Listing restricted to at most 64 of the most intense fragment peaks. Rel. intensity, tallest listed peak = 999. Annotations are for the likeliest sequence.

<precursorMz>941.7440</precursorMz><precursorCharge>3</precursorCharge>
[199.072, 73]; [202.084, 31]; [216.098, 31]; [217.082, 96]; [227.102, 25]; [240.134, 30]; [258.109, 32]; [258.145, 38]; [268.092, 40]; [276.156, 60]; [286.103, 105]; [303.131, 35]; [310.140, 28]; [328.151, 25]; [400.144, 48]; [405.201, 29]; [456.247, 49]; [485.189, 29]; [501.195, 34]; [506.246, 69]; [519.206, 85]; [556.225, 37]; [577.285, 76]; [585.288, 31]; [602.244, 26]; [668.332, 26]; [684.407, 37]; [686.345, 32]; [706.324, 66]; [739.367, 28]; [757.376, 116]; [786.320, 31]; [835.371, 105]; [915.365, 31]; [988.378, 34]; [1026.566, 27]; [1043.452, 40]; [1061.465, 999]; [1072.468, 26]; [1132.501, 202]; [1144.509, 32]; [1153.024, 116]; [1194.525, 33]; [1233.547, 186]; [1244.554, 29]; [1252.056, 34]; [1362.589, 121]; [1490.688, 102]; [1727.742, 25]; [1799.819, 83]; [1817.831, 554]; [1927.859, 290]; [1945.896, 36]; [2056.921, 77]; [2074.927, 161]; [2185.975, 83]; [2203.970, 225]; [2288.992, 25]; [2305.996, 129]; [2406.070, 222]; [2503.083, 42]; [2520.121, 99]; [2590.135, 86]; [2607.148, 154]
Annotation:
276.156: y2
405.201: y3
506.246: y4
577.285: y5
706.324: y6
835.371: y7
1061.465: y9
1132.501: y10
1233.547: y11
1362.589: y12
1490.688: y13
1817.831: y16
1945.896: y17
2074.927: y18
2203.970: y19
1153.024: y20^2+
2406.070: y21
2520.121: y22
2607.148: y23
217.082: b2
519.206: b5
258.145: y2-18
1043.452: y9-18
1799.819: y16-18
1927.859: y17-18
2056.921: y18-18
2185.975: y19-18
1144.509: y20-17^2+
1194.525: y21-18^2+
2503.083: y22-17
1252.056: y22-17^2+
2590.135: y23-17
199.072: b2-18
286.103: b3-18
400.144: b4-18
501.195: b5-18
602.244: b6-18
988.378: b9-18
202.084: int. SN
216.098: int. NT
227.102: int. PE
258.109: int. EQ
303.131: int. TSN
310.140: int. PTE-18
328.151: int. PTE
456.247: int. PTEK
485.189: int. PEEE
556.225: int. PEEEA
585.288: int. PTEKE
Assignment: DTSNTTEEQPTEKETAPEEEATEEK
Chance of being right: 0.99
Chemical formula: C113H179N29O55 | Error: +0.0 ppm | Matched intensity: 89% | Cleavages seen: 19 of 24 | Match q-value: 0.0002

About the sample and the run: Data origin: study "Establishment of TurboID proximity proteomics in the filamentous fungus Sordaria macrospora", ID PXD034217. Sample origin: Sordaria macrospora. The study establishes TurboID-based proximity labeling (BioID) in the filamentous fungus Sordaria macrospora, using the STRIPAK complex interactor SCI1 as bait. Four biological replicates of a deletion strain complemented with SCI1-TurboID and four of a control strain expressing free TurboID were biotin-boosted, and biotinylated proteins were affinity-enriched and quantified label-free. Recorded for this sample: material: mycelium; medium: Sordaria Westergaard's medium with 50 nM biotin and 40 mg/L arginine; time: 4 days growth; treatment: biotin boost 10 µM, 30 min; extract: biotin affinity purification (Strep-Tactin). Enzymatic digestion was performed using trypsin. Acquired on Q Exactive HF. These are deconvoluted peaks, so an ion of higher charge, the precursor included, can appear at its 1+ m/z.